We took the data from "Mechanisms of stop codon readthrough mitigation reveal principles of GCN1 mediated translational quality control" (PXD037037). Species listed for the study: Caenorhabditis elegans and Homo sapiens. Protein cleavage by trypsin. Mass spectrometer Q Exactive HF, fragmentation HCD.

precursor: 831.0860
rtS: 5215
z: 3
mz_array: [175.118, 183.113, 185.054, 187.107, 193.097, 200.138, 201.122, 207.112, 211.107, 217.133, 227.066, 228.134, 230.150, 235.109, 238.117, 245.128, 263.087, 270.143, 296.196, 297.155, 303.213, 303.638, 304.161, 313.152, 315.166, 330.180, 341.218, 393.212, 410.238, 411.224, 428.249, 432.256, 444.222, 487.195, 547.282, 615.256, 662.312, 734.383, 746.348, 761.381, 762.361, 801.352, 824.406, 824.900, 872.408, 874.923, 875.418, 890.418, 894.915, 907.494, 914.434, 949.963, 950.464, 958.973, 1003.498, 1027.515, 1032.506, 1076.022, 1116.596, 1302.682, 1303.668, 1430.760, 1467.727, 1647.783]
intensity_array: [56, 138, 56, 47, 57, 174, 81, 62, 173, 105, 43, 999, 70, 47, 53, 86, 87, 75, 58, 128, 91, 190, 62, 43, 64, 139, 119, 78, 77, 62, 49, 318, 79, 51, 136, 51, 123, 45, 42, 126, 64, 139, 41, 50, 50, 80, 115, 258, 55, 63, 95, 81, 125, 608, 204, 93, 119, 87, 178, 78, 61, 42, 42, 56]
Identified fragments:
m/z 228.134: b2
m/z 958.973: y16++
m/z 432.256: y3
m/z 890.418: y7
m/z 1003.498: y8
m/z 1116.596: y9
m/z 200.138: a2
m/z 211.107: b2-NH3
m/z 183.113: int IS-H2O
m/z 547.282: y4
m/z 761.381: y6
m/z 950.464: y16-NH3++
m/z 662.312: y5
m/z 341.218: b3
m/z 1032.506: y17++
m/z 875.418: y14++ M+1
m/z 217.133: int FP-CO
m/z 303.213: y2
m/z 1076.022: y18++
m/z 245.128: int FP
m/z 201.122: int IS
m/z 949.963: y16-H2O++
m/z 874.923: y14++
m/z 1302.682: y10
m/z 410.238: b4-H2O
m/z 270.143: int PAT
m/z 315.166: int QK(cm)
m/z 207.112: int SF-CO
m/z 411.224: b4-NH3
m/z 1647.783: y13
m/z 615.256: int PATGC(cam)Q
m/z 487.195: int PATGC(cam)
m/z 824.900: y13++ M+1
m/z 872.408: y7-H2O
m/z 428.249: b4
m/z 235.109: int SF
m/z 1430.760: y11
m/z 824.406: y13++
Hits:
1. LNISFPATGC(cam)QK(cm)LIEVDDERK	moderate, 75%
Measured neutral mass: 2490.236 Da